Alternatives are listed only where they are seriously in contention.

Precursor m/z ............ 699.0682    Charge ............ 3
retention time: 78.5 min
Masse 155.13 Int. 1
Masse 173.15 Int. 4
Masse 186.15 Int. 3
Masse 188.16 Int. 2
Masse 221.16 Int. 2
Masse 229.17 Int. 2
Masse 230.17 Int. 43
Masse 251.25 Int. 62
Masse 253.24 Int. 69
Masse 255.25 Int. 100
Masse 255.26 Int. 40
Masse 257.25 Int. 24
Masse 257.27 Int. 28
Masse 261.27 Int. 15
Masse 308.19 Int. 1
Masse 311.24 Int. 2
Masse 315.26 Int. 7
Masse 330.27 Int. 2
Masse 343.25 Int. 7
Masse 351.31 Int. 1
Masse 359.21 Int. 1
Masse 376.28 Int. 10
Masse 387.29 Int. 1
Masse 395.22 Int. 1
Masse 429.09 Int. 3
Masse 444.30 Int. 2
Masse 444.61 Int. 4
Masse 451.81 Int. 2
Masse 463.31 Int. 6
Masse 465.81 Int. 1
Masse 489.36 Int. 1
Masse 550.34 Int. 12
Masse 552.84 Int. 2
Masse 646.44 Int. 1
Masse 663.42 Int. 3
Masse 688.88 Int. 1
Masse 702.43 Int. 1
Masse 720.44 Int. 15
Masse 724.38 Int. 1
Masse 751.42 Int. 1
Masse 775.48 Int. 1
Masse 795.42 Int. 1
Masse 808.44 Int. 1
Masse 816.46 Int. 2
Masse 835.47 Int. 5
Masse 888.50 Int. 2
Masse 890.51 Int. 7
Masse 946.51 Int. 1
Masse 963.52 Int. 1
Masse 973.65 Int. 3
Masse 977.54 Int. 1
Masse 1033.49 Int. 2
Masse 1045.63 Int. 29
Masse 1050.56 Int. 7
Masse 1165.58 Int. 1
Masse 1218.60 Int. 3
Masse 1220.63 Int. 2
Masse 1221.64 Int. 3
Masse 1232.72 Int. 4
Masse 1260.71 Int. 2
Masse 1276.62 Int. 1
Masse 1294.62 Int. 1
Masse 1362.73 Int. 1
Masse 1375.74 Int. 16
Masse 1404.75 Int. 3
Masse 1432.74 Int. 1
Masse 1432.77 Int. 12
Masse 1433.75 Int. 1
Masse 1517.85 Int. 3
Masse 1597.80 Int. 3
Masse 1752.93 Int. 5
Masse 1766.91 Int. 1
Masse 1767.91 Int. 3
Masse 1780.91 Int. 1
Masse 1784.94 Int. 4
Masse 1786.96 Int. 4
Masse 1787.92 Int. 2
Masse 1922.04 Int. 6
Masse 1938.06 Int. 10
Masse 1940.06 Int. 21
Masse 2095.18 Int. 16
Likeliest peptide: [TMT6plex]-ITK[TMT6plex]EDSQDGLSSK[TMT6plex] - 99%
Modifications: a TMT 6/10/11-plex tag on the N-terminus, a TMT 6/10/11-plex tag on K3 and a TMT 6/10/11-plex tag on K13
Calculated mass: 2094.1777 Da
Explained intensity: 30%
Cleavages seen: 11 of 12
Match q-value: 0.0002
Neutral mass: 2094.183 Da
Residues the ladder does not order: K3-E4
Annotated peaks: 230.17 cleaved tag; 315.26 a1; 343.25 b1; 376.28 y1; 444.30 b2; 463.31 y2; 465.81 b4 2+; 550.34 y3; 663.42 y4; 702.43 y5-H2O; 720.44 y5; 808.44 b11-NH3 2+; 835.47 y6; 946.51 y7-NH3; 963.52 y7; 1045.63 b5; 1050.56 y8; 1232.72 a7; 1260.71 b7; 1276.62 y10-H2O; 1375.74 b8; 1432.77 b9; 1752.93 y12; 2095.18 precursor

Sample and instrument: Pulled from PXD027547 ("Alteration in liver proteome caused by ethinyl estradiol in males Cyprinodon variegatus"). Organism of origin: Cyprinodon variegatus. Enzymatic digestion was performed using trypsin. Analysis was carried out on LTQ Orbitrap Elite.